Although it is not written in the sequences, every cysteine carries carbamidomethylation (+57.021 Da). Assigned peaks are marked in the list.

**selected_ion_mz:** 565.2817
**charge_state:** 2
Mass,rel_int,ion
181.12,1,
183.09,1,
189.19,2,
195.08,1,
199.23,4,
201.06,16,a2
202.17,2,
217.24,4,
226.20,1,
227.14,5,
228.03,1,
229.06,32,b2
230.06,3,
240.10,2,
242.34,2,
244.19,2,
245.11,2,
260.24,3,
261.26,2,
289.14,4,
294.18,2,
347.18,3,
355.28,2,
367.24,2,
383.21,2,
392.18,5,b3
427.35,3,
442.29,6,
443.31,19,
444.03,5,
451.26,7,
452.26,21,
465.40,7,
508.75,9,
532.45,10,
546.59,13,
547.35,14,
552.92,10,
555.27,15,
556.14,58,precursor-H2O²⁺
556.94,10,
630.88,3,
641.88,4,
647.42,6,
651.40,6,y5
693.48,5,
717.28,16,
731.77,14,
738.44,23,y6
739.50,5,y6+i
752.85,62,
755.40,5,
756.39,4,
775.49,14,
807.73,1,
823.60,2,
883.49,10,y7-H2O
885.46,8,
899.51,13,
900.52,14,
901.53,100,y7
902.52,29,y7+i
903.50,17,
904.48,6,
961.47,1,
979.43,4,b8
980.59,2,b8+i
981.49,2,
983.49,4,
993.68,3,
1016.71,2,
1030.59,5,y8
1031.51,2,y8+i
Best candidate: VEYSEEELK(+4.03) 0.99
Calculated mass: 1128.5488 Da | Precursor mass error: +0.0 ppm | Bonds covered: 5 of 8 | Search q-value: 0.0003 | Protein: X-ray repair cross-complementing protein 6 (XRCC6, P12956) | Residues: 557-565 | Measured neutral mass: 1128.549 Da

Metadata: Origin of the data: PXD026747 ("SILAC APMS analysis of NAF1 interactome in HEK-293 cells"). The sample was obtained from Homo sapiens. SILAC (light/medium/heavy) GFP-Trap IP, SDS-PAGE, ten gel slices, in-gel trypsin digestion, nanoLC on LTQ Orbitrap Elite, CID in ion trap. Peptides were produced with trypsin as the protease. Instrument used: LTQ Orbitrap Elite. Fragments were measured at unit resolution, so match them within 0.5 m/z.